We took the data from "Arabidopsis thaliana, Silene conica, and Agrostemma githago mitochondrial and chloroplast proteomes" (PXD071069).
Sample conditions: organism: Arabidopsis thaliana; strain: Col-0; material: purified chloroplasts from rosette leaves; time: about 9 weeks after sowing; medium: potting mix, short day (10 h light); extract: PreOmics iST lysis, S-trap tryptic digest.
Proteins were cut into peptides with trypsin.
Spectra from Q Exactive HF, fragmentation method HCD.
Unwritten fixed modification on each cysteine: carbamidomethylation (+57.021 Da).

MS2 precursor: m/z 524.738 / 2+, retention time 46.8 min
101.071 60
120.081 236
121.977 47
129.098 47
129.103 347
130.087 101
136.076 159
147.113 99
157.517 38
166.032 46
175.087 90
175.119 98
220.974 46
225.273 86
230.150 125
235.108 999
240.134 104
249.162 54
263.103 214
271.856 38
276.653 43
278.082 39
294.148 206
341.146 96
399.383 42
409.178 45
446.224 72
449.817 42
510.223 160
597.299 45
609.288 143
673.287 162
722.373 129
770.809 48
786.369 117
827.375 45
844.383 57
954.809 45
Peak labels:
- 147.113: y1 +K
- 294.148: y2 +M[Oxidation]
- 409.178: y3 +D
- 510.223: y4 +T
- 673.287: y5 +Y
- 786.369: y6 +L
- 263.103: b2 +DF
- 129.103: y1-H2O
- 130.087: y1-NH3
- 230.150: y2-CH4SO
- 446.224: y4-CH4SO
- 609.288: y5-CH4SO
- 722.373: y6-CH4SO
- 235.108: a2
- 120.081: immonium F
- 136.076: immonium Y
Top hit: DFLYTDM[Oxidation]K
Assignment confidence: 99%
Runners-up: none close
Mods: oxidation on M7 | Calculated monoisotopic mass: 1047.4583 Da | Backbone bonds with an ion: 6 of 7 | Measured neutral mass: 1047.461 Da | Order not fixed by the main ion series: D1-F2